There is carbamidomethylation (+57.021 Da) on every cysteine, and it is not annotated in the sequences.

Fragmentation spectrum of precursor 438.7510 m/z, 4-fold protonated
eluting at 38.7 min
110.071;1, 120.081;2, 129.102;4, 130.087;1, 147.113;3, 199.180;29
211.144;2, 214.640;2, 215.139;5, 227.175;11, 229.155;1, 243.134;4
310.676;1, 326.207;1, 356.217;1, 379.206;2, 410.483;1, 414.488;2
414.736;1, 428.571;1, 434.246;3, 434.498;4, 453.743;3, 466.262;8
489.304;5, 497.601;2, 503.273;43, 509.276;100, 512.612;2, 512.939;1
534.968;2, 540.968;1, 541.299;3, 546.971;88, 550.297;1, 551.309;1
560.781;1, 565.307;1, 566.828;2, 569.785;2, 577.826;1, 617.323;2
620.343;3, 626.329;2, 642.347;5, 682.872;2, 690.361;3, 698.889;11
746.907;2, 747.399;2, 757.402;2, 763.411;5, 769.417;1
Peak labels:
509.28: y12+++
546.97: y13+++
199.18: a2
698.89: y11++
227.18: b2
466.26: y11+++
642.35: y10++
489.30: y4
215.14: internal TI
763.41: y12++
243.13: internal LE
434.50: precursor-NH3++++
129.10: y1-H2O
620.34: y5
147.11: y1
434.25: precursor-H2O++++
566.83: b9++
379.21: y6++
682.87: b11++
757.40: y6
110.07: imm(H)
577.83: y9++
130.09: y1-NH3
310.68: y5++
428.57: y10+++
410.48: y13++++
356.22: b3
Candidate: LLELERLQHMTIQK (prob. 0.99)
Molecular formula: C77H134N22O22S
Cleavages seen: 10 of 13

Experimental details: Experimental condition: run type: standard. The fragments were produced by HCD. The sample consists of synthetic peptides.